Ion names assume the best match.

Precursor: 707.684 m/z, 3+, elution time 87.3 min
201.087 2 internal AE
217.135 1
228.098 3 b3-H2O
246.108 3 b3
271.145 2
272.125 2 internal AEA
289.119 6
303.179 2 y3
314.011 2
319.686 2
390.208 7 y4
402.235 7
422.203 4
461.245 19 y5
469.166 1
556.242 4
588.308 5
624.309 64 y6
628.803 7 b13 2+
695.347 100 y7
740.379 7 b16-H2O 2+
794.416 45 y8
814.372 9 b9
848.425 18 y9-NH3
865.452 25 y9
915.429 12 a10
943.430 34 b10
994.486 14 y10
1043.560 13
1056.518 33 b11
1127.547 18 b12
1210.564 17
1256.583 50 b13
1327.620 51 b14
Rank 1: SSAAAAFHAELAEAVAYASGAR (prob. 99%)
Molecular formula: C92H141N27O31
Backbone bonds with an ion: 12 of 21
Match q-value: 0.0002
Neutral mass: 2120.030 Da
Residues whose order the peaks leave open: S1-A3, A4-A9, G20-R22

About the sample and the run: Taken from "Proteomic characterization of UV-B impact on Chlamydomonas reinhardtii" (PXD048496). The sample was sourced from Chlamydomonas reinhardtii. Recorded for this sample: material: cells, membrane-enriched pellet; treatment: UV-B; time: 16 h; medium: High Salt Medium. The proteins were cleaved with trypsin. Recorded on Q Exactive HF.